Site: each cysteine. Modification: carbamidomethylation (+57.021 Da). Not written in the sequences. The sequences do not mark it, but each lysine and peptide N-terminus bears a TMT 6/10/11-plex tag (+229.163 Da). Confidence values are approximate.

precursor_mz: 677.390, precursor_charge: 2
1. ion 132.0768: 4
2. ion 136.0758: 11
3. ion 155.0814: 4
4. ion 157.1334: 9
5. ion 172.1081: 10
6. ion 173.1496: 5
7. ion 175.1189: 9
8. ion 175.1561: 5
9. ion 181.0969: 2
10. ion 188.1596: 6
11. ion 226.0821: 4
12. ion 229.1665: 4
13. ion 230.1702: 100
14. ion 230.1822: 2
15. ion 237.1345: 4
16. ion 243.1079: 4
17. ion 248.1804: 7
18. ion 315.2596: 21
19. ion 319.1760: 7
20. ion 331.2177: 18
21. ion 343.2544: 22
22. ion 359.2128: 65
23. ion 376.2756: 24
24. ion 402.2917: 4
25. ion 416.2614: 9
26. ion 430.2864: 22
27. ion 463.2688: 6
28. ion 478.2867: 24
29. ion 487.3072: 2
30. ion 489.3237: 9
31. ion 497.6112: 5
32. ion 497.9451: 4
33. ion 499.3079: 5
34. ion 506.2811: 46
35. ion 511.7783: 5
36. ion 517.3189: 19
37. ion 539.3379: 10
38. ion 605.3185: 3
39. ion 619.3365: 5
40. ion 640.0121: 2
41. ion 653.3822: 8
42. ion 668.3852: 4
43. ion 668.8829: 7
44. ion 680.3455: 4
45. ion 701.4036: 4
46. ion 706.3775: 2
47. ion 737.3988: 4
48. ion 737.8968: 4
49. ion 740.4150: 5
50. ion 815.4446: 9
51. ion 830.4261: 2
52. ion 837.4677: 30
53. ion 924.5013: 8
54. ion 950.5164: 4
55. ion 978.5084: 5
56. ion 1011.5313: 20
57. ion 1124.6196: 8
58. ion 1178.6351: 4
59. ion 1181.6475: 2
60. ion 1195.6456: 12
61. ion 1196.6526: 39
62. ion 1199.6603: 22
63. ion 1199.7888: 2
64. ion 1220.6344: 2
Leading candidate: LSSPSNYK (99%)
Molecular formula: C55[13C]8H102N12[15N]2O18; Theoretical neutral mass: 1352.7706 Da; Backbone bonds with an ion: 7 of 7; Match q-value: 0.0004; Species: Homo sapiens; Neutral mass: 1352.765 Da; Residues whose order the peaks leave open: none
Peaks accounted for: 136.0758 is imm Y | 230.1702 is cleaved tag | 315.2596 is a1 | 343.2544 is b1 | 376.2756 is y1 | 402.2917 is a2 | 430.2864 is b2 | 489.3237 is a3 | 499.3079 is b3-H2O | 517.3189 is b3 | 539.3379 is y2 | 653.3822 is y3 | 668.3852 is prec-H2O++ | 668.8829 is prec-NH3++ | 701.4036 is b5 | 740.4150 is y4 | 815.4446 is b6 | 837.4677 is y5 | 924.5013 is y6 | 950.5164 is a7 | 978.5084 is b7 | 1011.5313 is y7

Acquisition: This sample is of Homo sapiens origin. Recorded for this sample: material: lung tissue; clinical group: never-smoker lung adenocarcinoma without EGFR or ALK alteration; extract: tryptic peptides, high-pH reversed-phase fraction, global proteome; fraction: 14. The enzyme used for digestion was trypsin. The instrument was Q Exactive, and the fragmentation method was HCD.